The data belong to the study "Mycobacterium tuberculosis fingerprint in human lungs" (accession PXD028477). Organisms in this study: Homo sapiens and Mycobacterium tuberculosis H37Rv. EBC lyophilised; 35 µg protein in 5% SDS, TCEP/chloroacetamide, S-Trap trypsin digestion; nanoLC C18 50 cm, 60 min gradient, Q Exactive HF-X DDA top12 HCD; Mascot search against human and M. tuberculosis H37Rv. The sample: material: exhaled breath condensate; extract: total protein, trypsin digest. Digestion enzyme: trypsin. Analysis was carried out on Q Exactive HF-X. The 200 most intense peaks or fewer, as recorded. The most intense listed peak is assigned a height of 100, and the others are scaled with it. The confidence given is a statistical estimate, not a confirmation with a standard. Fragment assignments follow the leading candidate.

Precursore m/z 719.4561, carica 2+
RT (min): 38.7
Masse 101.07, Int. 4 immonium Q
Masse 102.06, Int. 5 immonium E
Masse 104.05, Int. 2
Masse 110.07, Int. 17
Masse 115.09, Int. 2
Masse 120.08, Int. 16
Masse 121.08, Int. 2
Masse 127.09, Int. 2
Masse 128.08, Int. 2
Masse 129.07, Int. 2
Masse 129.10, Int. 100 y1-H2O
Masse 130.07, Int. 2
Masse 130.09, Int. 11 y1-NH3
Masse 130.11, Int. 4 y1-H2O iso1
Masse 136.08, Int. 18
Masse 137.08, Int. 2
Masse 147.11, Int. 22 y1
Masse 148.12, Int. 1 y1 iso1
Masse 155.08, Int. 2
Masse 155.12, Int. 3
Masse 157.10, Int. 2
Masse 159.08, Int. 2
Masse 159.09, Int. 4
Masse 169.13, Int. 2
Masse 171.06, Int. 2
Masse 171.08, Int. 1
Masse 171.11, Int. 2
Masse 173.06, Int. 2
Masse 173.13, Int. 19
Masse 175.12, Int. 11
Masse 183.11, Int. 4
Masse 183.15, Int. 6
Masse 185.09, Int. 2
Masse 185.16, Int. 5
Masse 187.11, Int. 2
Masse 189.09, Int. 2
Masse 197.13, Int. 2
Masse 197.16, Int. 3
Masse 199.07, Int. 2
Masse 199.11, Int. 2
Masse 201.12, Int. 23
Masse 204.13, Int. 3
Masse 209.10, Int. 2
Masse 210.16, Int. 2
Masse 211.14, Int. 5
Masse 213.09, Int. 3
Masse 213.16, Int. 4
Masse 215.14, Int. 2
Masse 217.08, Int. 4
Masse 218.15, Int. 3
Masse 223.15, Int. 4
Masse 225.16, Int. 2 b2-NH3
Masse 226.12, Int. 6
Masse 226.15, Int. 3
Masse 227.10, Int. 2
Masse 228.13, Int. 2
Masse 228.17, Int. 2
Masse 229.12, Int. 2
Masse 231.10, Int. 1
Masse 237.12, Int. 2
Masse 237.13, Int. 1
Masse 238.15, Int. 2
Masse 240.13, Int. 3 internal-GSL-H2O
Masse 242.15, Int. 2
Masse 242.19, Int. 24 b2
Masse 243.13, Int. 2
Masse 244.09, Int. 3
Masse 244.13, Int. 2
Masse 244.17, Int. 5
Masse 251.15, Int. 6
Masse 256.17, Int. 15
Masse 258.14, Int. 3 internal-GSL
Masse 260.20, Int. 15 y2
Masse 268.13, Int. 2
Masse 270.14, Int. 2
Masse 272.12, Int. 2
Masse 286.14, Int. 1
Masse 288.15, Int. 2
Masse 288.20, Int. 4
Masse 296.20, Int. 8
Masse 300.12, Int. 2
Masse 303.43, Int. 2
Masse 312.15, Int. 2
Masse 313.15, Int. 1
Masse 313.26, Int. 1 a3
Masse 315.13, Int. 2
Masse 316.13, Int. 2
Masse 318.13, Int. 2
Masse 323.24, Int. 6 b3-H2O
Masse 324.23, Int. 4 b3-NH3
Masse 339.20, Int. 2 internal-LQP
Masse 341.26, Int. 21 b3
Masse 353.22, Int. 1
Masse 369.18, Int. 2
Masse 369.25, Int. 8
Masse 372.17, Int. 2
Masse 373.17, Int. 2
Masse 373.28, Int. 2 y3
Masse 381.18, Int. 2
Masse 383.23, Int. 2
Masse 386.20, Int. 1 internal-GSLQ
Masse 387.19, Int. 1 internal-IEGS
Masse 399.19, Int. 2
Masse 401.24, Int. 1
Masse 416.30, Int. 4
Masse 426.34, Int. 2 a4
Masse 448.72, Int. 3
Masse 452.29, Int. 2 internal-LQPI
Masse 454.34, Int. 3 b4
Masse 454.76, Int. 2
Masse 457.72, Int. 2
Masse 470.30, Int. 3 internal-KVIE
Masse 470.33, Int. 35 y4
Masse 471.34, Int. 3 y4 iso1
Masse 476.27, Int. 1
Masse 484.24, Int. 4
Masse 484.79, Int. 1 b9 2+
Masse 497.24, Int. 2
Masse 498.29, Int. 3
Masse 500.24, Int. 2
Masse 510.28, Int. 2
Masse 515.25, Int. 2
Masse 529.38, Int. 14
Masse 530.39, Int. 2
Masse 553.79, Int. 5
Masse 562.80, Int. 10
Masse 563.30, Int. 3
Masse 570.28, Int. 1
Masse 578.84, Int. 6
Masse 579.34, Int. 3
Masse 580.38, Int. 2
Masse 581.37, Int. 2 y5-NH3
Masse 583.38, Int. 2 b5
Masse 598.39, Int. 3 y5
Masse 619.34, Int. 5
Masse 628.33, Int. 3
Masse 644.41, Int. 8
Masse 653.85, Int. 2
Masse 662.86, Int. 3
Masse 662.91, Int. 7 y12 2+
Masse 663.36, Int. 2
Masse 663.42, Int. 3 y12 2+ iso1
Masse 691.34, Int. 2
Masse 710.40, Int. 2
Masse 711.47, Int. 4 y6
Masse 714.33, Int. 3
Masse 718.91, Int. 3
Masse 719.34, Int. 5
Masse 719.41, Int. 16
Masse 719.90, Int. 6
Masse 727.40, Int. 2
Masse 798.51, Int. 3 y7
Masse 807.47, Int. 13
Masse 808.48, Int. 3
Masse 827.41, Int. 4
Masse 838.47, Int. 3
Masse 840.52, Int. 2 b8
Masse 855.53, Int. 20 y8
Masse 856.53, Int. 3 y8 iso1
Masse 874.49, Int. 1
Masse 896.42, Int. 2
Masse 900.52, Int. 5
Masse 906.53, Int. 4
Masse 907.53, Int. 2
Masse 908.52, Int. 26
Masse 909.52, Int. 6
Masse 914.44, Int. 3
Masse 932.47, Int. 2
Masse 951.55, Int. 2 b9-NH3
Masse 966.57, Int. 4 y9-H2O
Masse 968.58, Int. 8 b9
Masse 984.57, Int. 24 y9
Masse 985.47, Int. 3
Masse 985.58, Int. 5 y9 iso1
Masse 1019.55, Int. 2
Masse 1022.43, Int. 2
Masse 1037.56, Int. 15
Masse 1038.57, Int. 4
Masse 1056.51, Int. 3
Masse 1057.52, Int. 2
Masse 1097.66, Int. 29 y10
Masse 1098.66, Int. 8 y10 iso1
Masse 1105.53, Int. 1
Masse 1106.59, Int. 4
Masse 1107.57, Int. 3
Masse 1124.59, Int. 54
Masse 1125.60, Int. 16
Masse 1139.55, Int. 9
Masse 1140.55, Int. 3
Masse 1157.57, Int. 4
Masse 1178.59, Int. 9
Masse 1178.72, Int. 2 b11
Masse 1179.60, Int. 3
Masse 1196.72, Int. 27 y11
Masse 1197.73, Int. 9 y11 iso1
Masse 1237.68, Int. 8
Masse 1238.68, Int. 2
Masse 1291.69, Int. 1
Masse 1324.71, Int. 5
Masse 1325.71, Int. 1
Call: IKVIEGSLQPIIK - 99%
Calculated monoisotopic mass: 1436.8967 Da; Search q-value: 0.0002; Source protein: Periostin (POSTN, Q15063); Position in protein: 682-694; Order not shown by the fragments: none